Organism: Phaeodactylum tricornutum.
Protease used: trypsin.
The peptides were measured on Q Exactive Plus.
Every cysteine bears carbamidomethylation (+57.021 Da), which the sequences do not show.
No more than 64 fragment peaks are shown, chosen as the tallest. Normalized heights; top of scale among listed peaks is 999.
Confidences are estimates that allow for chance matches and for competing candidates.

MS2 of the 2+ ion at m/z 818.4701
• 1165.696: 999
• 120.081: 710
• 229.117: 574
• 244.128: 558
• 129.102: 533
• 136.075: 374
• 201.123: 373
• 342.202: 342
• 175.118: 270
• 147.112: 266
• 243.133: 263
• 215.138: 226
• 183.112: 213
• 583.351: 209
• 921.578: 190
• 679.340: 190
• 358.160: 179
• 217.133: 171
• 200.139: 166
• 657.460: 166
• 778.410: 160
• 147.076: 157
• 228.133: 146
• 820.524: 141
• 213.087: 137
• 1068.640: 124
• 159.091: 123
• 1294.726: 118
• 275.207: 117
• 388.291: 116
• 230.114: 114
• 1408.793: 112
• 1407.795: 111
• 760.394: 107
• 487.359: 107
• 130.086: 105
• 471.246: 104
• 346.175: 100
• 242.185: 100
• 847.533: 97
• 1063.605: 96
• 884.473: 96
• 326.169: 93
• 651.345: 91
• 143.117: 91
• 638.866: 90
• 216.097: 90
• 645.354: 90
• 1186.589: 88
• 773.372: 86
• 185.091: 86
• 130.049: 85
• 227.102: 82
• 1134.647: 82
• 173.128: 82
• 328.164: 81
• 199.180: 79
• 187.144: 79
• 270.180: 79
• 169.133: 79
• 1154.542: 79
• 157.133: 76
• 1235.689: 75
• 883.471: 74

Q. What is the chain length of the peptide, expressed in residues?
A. Residue count: 14.

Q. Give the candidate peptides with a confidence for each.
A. LDIEPFTYGLVLKK (secure)

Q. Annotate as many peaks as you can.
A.
mz,ion
120.081,immonium F
129.102,y1-H2O
130.086,y1-NH3
136.075,immonium Y
147.112,y1
201.123,a2
215.138,int IE-CO
227.102,int EP
229.117,b2
242.185,int LK
243.133,int IE
270.180,int GLV
275.207,y2
328.164,int PFT-H2O
342.202,b3
346.175,int PFT
358.160,int DIE
388.291,y3
471.246,b4
487.359,y4
583.351,y10++
638.866,y11-H2O++
657.460,y6
679.340,int PFTYGL
820.524,y7
921.578,y8
1068.640,y9
1165.696,y10
1294.726,y11

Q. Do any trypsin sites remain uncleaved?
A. 1 (after K13).